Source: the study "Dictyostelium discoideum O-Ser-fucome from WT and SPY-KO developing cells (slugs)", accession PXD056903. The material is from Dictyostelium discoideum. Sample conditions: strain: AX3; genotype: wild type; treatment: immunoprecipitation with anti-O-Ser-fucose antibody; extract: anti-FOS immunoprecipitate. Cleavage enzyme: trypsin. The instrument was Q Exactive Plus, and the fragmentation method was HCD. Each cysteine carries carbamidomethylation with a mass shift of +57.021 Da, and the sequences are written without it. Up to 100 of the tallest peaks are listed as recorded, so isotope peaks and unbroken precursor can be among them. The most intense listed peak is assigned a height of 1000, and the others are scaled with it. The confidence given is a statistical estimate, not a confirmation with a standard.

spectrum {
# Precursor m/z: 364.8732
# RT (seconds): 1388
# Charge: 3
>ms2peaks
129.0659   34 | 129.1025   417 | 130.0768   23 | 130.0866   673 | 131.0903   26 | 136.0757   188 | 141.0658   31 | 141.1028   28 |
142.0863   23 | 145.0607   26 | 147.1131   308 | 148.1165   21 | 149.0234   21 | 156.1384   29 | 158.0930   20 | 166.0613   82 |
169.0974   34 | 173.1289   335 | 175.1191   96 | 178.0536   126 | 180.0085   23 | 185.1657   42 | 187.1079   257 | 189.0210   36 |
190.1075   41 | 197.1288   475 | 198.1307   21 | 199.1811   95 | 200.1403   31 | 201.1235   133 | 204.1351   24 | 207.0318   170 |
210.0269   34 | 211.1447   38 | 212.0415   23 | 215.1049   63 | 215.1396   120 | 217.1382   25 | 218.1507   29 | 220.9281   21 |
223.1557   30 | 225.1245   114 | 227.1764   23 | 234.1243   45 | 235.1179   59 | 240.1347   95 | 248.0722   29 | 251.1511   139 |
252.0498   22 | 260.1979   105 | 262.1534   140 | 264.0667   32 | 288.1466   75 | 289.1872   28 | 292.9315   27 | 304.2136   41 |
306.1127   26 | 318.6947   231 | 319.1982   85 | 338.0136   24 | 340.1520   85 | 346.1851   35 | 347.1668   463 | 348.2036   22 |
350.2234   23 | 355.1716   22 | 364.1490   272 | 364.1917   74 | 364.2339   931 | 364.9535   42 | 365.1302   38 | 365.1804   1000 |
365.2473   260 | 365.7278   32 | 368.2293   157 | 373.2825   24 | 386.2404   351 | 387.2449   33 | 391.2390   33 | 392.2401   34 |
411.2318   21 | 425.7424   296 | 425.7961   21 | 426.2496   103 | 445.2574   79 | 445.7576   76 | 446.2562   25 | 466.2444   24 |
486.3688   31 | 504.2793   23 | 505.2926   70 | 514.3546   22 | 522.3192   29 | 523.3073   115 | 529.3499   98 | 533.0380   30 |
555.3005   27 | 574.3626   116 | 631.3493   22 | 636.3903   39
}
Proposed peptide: ELDVIHPAAK
Match confidence: high
Modified residues: none
Precursor mass error: +0.2 ppm
Explained intensity: 32%
Backbone bonds with an ion: 8 of 9
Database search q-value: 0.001
Observed mass: 1091.598 Da
Order taken from the database: E1-L2
Interpreted peaks: 130.0866 is y1-17, 129.1025 is y1-18, 386.2404 is y4, 147.1131 is y1, 425.7424 is y8^2, 318.6947 is y6^2, 368.2293 is y7^2, 262.1534 is y5^2, 201.1235 is y2-17, 215.1396 is a2, 225.1245 is b2-18, 240.1347 is PAA internal, 340.1520 is b3-18, 319.1982 is y6^2 isotope, 636.3903 is y6, 387.2449 is y4 isotope, 200.1403 is y2-18, 218.1507 is y2, 289.1872 is y3, 131.0903 is y1-17 isotope, 348.2036 is IHP internal, 148.1165 is y1 isotope